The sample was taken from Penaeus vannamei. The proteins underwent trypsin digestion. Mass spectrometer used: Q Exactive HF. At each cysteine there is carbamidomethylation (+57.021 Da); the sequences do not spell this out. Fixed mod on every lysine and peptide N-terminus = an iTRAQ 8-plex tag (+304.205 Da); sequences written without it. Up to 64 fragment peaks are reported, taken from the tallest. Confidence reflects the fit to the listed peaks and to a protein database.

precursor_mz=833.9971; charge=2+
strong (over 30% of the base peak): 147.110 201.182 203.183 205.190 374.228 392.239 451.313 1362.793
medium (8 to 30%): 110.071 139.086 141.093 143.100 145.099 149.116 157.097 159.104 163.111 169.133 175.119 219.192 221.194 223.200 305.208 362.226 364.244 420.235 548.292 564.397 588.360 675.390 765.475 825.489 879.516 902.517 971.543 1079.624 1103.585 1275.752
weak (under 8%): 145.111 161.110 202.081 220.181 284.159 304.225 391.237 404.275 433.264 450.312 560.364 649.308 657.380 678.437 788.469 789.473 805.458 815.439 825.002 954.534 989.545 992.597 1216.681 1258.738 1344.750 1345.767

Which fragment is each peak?
y1 +K 451.313; y2 +I 564.397; y3 +N 678.437; y4 +S 765.475; y5 +N 879.516; y6 +L 992.597; y7 +S 1079.624; y9 +PV 1275.752; b1 +S 392.239; b3 +PV 588.360; b4 +S 675.390; b5 +L 788.469; b6 +N 902.517; b7 +S 989.545; b8 +N 1103.585; b9 +I 1216.681; b4-H2O 657.380; b7-H2O 971.543; a1 364.244; a3 560.364; p-NH3 2+ 825.489; internal-PVS 284.159; intact tag 305.208

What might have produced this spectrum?
SPVSLNSNIK [firm, 99%]

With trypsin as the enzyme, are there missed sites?
No, none.